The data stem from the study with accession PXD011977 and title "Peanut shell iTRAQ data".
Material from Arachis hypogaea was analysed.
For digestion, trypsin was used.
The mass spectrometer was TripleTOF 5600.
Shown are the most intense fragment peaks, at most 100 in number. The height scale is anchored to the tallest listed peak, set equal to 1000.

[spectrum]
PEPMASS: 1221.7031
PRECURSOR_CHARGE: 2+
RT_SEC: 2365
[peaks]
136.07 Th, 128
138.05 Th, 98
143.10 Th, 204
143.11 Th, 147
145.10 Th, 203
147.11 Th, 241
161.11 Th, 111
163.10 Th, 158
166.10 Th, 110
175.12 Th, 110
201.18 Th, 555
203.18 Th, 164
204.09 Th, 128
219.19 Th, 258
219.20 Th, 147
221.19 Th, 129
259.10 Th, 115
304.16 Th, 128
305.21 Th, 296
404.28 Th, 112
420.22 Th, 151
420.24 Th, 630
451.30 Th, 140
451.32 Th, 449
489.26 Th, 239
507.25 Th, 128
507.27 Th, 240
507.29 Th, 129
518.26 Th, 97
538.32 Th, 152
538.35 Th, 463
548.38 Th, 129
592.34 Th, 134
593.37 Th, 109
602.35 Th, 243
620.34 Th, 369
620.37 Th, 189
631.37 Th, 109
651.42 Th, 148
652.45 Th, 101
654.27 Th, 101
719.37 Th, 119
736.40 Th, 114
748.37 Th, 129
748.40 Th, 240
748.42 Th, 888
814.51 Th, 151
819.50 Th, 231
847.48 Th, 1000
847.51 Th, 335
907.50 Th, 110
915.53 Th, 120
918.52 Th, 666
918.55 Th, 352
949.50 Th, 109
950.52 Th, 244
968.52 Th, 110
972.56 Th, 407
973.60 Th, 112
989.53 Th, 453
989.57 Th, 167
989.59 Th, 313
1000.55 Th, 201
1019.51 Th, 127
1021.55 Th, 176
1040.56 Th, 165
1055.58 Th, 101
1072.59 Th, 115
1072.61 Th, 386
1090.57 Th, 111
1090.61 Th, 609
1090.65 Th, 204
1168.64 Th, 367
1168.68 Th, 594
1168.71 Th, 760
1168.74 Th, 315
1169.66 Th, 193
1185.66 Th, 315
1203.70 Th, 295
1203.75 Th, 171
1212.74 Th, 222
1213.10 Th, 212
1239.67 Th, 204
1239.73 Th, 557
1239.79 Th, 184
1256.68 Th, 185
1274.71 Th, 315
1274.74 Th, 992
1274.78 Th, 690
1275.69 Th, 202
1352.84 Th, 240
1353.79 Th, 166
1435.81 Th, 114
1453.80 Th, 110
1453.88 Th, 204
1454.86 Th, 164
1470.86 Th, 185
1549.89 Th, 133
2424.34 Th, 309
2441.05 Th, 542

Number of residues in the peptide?
The peptide is 18 residues long.

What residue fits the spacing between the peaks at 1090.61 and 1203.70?
The residue mass of leucine or isoleucine (L/I) is 113.08, which matches the gap of 113.09.

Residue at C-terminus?
Lysine, i.e. K.

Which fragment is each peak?
451.32 is y1+, 538.35 is y2+, 651.42 is y3+, 814.51 is y4+, 915.53 is y5+, 972.56 is y6+, 1168.68 is y8+, 1239.73 is y9+, 620.37 is y9++, 1352.84 is y10+, 1453.88 is y11+, 420.24 is b1+, 507.27 is b2+, 748.42 is b4+, 847.48 is b5+, 918.52 is b6+, 989.57 is b7+, 1090.61 is b8+, 1203.70 is b9+, 1274.74 is b10+, 1470.86 is b12+, 489.26 is b2-H2O+, 602.35 is b3-H2O+, 1072.59 is b8-H2O+, 1185.66 is b9-H2O+, 1353.79 is b11-H2O+, 1453.80 is b12-NH3+, 518.26 is internal-PVGTY, 136.07 is Y immonium

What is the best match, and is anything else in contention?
{"(itraq8)-DSLQVAATLAPVGTYLSK(itraq8)": "near certain"}

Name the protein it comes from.
Uncharacterized protein (Ahy_Scaffold1g106888, A0A444WSZ1), residues 1276 to 1293; the same sequence is also encoded elsewhere (other genes: 1).